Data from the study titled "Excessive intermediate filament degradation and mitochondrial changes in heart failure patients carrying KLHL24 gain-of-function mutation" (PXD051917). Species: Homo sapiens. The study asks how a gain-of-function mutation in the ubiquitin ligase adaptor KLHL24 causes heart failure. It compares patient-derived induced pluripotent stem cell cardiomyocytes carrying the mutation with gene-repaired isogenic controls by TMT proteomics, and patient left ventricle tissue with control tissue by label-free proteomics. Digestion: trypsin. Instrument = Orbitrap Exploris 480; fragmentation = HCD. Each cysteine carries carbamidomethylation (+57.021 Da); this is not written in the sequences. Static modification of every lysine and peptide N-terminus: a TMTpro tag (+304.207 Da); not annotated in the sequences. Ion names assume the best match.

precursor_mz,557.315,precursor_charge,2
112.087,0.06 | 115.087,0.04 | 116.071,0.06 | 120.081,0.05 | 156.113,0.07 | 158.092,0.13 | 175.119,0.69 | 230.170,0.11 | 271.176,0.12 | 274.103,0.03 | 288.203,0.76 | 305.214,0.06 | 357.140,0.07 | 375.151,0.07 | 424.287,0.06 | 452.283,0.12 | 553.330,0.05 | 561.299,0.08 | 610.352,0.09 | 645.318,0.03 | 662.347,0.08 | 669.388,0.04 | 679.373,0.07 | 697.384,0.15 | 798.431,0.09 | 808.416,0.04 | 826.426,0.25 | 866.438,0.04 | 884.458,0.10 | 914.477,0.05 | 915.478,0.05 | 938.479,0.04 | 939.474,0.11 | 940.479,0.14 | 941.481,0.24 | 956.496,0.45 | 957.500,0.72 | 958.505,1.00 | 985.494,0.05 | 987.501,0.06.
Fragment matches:
175.119,y1
288.203,y2
561.299,y5
662.347,y6
452.283,b1
553.330,b2
610.352,b3
697.384,b4
826.426,b5
158.092,y1-NH3
271.176,y2-NH3
645.318,y6-NH3
679.373,b4-H2O
808.416,b5-H2O
424.287,a1
669.388,a4
798.431,a5
274.103,int. GSE
375.151,int. TGSE
112.087,imm. R-NH3
120.081,imm. F
305.214,cleaved tag
Best match: FTGSEIR (near certain)
Intensity explained: 48%
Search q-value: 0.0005
Measured neutral mass: 1112.615 Da